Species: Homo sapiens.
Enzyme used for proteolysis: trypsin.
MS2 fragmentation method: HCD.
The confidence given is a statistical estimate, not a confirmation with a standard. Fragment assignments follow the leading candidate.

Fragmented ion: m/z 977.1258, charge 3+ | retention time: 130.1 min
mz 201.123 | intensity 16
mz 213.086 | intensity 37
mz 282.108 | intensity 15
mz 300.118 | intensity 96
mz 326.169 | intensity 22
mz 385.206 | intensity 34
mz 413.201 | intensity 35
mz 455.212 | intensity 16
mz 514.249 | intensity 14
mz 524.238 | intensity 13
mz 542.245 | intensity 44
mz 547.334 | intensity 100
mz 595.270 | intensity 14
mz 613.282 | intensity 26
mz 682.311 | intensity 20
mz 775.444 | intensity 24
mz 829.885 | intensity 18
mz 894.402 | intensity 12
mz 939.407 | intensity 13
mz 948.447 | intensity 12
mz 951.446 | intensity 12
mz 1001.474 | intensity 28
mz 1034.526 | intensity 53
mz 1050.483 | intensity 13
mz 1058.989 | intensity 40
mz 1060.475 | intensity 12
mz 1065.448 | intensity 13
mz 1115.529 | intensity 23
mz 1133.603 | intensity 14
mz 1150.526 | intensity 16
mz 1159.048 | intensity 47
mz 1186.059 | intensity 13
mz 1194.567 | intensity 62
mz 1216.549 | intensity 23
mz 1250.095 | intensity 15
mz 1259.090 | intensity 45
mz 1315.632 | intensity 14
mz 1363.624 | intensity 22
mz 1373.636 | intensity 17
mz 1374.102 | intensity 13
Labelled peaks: int(SL) at 201.123 | int(PD) at 213.086 | b3-H2O at 282.108 | b3 at 300.118 | int(PDL) at 326.169 | a4 at 385.206 | b4 at 413.201 | int(PDLE) at 455.212 | a5 at 514.249 | b5-H2O at 524.238 | b5 at 542.245 | y4 at 547.334 | b6-H2O at 595.270 | b6 at 613.282 | b7-H2O at 682.311 | y6 at 775.444 | y14++ at 829.885 | y15++ at 894.402 | y17++ at 1001.474 | y9 at 1034.526 | y18-NH3++ at 1050.483 | y18++ at 1058.989 | y19++ at 1115.529 | y10 at 1133.603 | y20-NH3++ at 1150.526 | y20++ at 1159.048 | y21-NH3++ at 1186.059 | y21++ at 1194.567 | y22++ at 1259.090 | y23++ at 1315.632
Peptide call: SPDLEASLDTLENNC[Carbamidomethyl]HVGSDIDFRPK
Confidence: secure
Calculated monoisotopic mass: 2928.3560 Da; Mass error: -0.1 ppm; Bond coverage: 13 of 25; Measured neutral mass: 2928.356 Da; Residues whose order the peaks leave open: S1-D3, T10-L11, N13-H16, G18-D20, I21-D22, F23-K26